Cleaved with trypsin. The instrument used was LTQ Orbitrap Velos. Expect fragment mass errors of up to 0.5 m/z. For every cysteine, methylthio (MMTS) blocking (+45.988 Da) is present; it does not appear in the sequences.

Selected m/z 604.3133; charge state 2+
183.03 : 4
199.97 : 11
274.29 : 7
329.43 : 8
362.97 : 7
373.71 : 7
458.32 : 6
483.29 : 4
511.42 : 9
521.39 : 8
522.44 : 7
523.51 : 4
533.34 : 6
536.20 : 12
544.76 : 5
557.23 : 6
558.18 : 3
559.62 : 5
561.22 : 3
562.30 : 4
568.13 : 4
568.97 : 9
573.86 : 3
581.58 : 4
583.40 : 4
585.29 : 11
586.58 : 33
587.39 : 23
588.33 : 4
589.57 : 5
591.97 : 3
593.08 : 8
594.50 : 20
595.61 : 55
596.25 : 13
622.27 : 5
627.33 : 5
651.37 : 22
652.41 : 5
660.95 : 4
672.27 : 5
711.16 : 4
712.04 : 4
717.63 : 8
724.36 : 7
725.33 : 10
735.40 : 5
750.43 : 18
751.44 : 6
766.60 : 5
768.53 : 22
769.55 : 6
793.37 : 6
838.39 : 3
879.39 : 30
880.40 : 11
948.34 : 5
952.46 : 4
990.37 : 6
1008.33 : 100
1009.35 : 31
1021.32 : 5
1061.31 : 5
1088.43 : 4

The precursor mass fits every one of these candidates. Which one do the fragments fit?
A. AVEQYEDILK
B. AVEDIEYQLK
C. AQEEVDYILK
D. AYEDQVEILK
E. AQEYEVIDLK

The answer is AQEEVDYILK, option C. The counts of b and y ions that match are 4 for A, 4 for B, 14 for C, 4 for D and 8 for E.

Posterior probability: 99%
Ion assignments:
183.03  b2-NH3
199.97  b2
536.20  y4
557.23  b5
558.18  b5 isotope
568.97  y9^2
595.61  precursor-H2O^2
596.25  precursor-NH3^2
651.37  y5
652.41  y5 isotope
672.27  b6
750.43  y6
751.44  y6 isotope
879.39  y7
880.40  y7 isotope
948.34  b8
990.37  y8-H2O
1008.33  y8
1009.35  y8 isotope
1061.31  b9